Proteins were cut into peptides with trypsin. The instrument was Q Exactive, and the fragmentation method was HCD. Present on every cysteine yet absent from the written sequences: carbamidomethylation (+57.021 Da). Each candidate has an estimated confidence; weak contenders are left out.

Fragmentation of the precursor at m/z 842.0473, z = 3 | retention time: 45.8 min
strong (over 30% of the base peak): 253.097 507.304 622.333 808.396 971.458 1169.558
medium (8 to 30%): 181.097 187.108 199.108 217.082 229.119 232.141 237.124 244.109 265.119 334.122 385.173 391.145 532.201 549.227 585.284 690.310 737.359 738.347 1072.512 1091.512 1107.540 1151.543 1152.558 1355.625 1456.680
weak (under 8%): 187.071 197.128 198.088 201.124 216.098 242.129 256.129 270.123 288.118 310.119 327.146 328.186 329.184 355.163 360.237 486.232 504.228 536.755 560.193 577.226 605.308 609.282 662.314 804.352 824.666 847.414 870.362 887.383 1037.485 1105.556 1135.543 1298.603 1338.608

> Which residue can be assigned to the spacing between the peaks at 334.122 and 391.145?
Peak-to-peak difference 57.023; matches glycine (G), residue mass 57.021.

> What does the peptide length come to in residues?
21 residues.

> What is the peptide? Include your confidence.
WM[Oxidation]GWINTYTGEPTYADDFKGR
ID confidence: firm, 98%

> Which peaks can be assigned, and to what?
{"PT-18 internal": 181.097, "GE internal": 187.071, "NT-18 internal": 198.088, "PT internal": 199.108, "NT internal": 216.098, "y2": 232.141, "TY-28 internal": 237.124, "GW internal": 244.109, "TY internal": 265.119, "b2-64": 270.123, "TGE internal": 288.118, "b3-64": 327.146, "INT internal": 329.184, "b2": 334.122, "y3": 360.237, "TGEP internal": 385.173, "b3": 391.145, "y8^2+": 486.232, "M[Oxidation]GWI internal": 504.228, "y4": 507.304, "y9^2+": 536.755, "a4": 549.227, "b4": 577.226, "y10^2+": 585.284, "y5-17": 605.308, "y5": 622.333, "a5": 662.314, "b5": 690.310, "y6": 737.359, "b6": 804.352, "y7": 808.396, "b7-18": 887.383, "y8": 971.458, "y9": 1072.512, "y10-18": 1151.543, "y10": 1169.558, "y11": 1298.603, "y12-17": 1338.608, "y12": 1355.625, "y13": 1456.680}